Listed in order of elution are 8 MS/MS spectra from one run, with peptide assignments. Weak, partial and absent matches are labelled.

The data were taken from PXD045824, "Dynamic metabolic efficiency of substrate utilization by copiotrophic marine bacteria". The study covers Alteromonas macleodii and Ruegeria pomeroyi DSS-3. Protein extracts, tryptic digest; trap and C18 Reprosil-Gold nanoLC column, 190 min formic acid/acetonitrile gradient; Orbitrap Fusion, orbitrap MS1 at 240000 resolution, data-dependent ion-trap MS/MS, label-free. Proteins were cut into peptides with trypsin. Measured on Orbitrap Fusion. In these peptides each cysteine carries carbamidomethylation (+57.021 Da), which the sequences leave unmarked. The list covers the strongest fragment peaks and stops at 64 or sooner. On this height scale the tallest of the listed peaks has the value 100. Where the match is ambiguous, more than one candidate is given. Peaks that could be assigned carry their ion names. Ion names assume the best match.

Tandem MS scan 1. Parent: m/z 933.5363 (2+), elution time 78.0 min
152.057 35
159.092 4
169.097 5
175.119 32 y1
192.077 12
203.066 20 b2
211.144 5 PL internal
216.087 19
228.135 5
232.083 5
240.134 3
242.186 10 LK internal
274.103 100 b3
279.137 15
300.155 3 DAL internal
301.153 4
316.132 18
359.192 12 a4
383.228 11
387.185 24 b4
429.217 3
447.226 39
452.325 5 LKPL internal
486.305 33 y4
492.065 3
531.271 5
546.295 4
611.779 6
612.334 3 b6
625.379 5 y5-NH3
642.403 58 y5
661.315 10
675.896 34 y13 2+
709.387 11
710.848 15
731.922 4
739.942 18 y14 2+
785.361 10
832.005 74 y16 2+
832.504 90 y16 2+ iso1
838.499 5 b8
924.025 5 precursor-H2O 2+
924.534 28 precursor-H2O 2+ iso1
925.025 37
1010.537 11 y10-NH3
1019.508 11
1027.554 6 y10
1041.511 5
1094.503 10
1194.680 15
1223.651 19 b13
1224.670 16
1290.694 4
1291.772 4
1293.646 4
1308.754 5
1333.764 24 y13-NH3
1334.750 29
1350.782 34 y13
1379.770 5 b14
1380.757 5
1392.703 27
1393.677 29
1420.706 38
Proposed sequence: SDALKPLIGAAADRPLTR as its M+1 isotope
Confidence in the match: 99%
Elemental formula: C81H141N25O25; From protein: Anthranilate phosphoribosyltransferase (trpD, Q5LRH8); Residues the ladder does not order: S1-D2, G9-D13, P15-T17

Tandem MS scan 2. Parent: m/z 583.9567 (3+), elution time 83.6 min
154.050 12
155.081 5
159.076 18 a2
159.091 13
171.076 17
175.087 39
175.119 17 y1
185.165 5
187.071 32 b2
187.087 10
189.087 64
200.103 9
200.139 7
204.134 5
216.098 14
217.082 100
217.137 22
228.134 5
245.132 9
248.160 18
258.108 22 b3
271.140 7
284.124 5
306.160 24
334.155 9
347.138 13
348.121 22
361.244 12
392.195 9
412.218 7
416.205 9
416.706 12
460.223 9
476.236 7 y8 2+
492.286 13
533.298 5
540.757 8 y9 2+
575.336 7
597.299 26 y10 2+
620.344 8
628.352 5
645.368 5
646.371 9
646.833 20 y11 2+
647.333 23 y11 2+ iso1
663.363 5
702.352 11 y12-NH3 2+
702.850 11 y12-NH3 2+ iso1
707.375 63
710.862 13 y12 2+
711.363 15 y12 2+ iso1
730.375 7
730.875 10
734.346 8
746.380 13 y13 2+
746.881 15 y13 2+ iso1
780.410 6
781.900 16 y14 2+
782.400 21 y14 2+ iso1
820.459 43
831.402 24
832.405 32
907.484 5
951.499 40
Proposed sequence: GEAAQVLEEAEGYRAR as its M+1 isotope
Confidence in the match: 99%
Elemental formula: C73H117N23O27; From protein: Protein HflK (SPO1329, Q5LTT3); Residues the ladder does not order: G1-E2, E9-A15

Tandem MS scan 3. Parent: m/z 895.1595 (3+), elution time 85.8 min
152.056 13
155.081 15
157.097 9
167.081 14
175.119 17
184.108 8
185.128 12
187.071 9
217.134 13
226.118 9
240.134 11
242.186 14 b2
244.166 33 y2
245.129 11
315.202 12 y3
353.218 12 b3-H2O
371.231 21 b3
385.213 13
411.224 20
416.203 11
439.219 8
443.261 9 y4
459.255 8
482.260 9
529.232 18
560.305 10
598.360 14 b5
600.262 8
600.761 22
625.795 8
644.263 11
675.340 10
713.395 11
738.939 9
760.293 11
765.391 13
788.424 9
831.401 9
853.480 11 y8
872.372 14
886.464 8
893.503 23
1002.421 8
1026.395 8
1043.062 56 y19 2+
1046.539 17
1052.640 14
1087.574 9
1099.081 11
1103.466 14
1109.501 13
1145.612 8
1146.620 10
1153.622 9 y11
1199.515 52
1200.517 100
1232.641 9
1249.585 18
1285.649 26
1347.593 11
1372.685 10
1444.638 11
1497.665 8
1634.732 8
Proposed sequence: LKEVQPPLILCTHAQTPEAIQAPK as its M+1 isotope
Confidence in the match: 90%
Elemental formula: C120H200N32O35S; From protein: NADPH-dependent FMN reductase-like domain-containing protein (SPO0221, Q5LX19); Residues the ladder does not order: L1-K2, V4-Q5, P6-H13, A14-T16, P17-I20, P23-K24

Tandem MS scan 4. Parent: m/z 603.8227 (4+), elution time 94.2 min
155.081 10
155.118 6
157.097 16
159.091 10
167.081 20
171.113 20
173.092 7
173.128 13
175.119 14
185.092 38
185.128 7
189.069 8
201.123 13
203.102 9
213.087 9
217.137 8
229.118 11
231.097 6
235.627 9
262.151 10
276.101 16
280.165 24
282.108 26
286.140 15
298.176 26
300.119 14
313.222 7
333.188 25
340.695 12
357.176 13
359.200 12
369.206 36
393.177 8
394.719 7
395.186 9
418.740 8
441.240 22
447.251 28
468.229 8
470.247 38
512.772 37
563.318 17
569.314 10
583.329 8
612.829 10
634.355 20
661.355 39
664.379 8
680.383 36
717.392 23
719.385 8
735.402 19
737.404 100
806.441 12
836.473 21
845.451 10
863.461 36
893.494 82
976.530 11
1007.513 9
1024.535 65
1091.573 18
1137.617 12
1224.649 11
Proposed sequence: no reliable match

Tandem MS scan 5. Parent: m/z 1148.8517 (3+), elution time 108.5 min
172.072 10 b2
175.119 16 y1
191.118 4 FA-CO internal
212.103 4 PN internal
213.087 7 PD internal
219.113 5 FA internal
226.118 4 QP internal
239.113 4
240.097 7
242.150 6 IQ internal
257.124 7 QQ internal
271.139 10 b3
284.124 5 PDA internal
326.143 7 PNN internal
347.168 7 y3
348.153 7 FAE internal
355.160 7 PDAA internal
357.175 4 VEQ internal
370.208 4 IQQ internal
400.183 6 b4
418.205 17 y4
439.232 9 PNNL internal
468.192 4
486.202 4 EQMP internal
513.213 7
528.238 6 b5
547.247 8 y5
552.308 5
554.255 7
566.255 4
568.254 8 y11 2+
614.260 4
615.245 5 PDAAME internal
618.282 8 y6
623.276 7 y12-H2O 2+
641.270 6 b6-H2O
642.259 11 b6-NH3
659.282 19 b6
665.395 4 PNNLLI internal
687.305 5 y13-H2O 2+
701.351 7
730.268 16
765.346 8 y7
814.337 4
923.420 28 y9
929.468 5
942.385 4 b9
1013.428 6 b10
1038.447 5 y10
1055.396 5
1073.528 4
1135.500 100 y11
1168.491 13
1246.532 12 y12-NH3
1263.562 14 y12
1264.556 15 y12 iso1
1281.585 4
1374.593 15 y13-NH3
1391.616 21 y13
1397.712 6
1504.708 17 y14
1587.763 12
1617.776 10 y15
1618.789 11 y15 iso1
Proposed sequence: GNVEQMPDAAMEDPNNLLIQQPDGTFAEAGDR as its M+1 isotope
Confidence in the match: 65%
Other possibilities: GNVEQMPDAAMEDPN(deam)NLLIQQPDGTFAEAGDR, 20%; GNVEQMPDAAMEDPNN(deam)LLIQQPDGTFAEAGDR, 15%
The 1 Da shift has two readings: isotope or deamidation.
From protein: FG-GAP repeat domain protein (SPO0859, Q5LV43)

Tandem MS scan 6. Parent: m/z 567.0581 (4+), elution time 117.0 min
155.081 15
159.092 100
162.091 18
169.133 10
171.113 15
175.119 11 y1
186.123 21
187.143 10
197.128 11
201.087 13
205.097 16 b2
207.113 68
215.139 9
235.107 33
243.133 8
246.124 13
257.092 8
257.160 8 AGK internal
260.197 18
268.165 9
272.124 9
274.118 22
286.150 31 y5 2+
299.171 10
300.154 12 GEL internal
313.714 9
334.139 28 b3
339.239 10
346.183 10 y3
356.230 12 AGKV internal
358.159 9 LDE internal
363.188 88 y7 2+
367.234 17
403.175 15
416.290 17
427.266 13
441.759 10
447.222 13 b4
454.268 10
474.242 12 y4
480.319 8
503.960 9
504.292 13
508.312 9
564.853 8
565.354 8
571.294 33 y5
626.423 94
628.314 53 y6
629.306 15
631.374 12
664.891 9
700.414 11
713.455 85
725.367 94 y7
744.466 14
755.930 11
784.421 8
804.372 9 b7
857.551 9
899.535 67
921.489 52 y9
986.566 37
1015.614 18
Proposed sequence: FGELLDELAAGKVPVPGPQNGR as its M+1 isotope
Confidence in the match: 99%
Elemental formula: C101H162N28O31; From protein: NADH:ubiquinone oxidoreductase 41 kD complex I subunit (nuoE, Q5LPR9); Residues the ladder does not order: F1-G2, L5-E7, L8-V13, P14-V15, N20-G21

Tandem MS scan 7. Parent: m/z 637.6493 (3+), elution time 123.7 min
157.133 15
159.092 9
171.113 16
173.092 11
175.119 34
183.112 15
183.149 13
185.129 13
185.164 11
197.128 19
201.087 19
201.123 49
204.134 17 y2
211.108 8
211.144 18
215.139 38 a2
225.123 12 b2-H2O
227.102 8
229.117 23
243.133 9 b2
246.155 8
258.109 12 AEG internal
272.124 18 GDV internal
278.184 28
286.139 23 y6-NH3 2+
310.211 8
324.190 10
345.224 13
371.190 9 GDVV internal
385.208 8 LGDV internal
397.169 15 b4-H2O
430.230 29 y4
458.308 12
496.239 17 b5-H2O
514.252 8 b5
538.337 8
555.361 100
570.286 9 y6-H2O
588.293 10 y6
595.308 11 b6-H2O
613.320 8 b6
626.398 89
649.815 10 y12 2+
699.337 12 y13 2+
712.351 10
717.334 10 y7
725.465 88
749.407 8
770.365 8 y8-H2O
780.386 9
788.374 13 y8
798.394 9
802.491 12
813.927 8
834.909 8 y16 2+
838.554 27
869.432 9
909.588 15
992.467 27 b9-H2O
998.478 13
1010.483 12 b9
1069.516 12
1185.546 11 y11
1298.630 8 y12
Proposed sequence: ELGDVVLFDIAEGTPEGK plus a sodium ion in place of a proton (+21.982 Da), site not determined
Confidence in the match: 90%
From protein: Malate dehydrogenase (mdh, Q5LXE1)

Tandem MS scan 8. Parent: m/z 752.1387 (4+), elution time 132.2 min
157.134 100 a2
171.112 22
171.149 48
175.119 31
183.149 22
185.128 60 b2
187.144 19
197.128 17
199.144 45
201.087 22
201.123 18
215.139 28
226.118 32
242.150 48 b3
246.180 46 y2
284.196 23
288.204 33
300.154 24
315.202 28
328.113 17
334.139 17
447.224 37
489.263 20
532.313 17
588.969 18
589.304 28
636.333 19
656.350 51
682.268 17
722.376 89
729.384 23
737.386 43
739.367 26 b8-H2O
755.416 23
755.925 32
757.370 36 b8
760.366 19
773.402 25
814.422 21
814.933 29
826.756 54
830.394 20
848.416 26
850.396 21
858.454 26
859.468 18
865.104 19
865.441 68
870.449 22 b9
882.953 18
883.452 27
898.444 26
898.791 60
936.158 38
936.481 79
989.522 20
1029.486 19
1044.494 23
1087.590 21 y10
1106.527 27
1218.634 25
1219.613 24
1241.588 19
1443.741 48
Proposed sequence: ALGAEDSLIQFEGLTPQM(ox)VEALAKDDVK as its M+1 isotope
Confidence in the match: 60%